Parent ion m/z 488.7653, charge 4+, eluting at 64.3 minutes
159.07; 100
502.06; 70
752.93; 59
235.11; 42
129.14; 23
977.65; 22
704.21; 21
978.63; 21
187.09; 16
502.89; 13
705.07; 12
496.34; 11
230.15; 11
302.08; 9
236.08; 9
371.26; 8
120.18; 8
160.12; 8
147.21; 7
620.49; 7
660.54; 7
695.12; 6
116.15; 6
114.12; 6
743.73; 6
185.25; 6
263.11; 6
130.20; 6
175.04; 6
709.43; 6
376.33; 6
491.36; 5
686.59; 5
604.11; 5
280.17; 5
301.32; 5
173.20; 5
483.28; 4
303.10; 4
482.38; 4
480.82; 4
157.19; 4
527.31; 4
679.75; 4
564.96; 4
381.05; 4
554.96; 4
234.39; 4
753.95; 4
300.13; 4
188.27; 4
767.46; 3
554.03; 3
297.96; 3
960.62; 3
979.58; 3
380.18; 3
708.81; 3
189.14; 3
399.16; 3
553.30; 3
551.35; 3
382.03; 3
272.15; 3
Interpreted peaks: y1 +K (147.21), y3 +TK (376.33), y4 +D (491.36), y5 +E (620.49), y6 +F (767.46), y8 +PL (977.65), y10^2 +TK (604.11), y11^2 +L (660.54), y12^2 +S (704.21), y13^3 +P (502.06), b2 +SV (187.09), b3 +D (302.08), y1-H2O (129.14), a2 (159.07), imm. F (120.18)
What it could be:
- SVDFPSLTKPLFEDTKK - very strong, 99%
Chemical formula: C90H142N20O28; Theoretical neutral mass: 1951.0302 Da; Precursor mass error: +0.9 ppm; Share of listed intensity explained: 46%; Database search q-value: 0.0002; From protein: Serine--glyoxylate aminotransferase (KEC54_10185, A0AAX3WMZ9); Protein positions: 37-53

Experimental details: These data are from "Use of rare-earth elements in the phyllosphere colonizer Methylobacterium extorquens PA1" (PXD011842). The analysed material came from Methylorubrum extorquens PA1. Digestion enzyme: trypsin. Mass spectrometer Orbitrap Fusion, fragmentation HCD. Low-resolution MS/MS; allow 0.5 m/z on fragment masses.